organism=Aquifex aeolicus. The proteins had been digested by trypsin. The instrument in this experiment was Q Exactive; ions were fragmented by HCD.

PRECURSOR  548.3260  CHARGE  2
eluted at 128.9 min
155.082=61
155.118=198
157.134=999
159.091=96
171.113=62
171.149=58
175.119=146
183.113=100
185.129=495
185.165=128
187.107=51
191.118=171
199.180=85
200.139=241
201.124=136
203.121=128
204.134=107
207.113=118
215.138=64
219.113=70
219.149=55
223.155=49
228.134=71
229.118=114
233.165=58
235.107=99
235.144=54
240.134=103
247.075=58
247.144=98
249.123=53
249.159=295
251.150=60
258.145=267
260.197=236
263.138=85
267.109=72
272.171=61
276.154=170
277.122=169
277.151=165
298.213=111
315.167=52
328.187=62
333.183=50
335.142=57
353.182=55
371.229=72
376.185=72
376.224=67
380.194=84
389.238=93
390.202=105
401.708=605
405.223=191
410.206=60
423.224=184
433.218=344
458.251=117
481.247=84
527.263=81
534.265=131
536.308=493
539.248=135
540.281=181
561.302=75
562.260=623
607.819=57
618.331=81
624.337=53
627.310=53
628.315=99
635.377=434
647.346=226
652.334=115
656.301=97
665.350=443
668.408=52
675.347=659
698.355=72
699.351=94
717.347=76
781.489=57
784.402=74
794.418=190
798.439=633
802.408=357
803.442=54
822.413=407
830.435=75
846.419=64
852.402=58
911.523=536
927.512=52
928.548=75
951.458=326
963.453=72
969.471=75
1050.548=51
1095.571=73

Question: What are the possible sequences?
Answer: AIIYVFELK
Estimated probability: 0.99

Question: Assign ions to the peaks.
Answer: 157.13 a2, 185.13 b2, 260.20 y2, 298.21 b3, 371.23 y3-H2O, 376.19 internal-VFE, 376.22 internal-IYV, 389.24 y3, 390.20 internal-FEL, 410.21 internal-YVF, 536.31 y4, 539.25 internal-YVFE, 635.38 y5, 798.44 y6, 911.52 y7

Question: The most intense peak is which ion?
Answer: The peak at m/z 157.134 is a2: the first 2 residues (AI), charge 1+, minus CO.

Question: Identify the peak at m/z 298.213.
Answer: The m/z 298.213 peak is b3, meaning the first 3 residues (AII), charge 1+.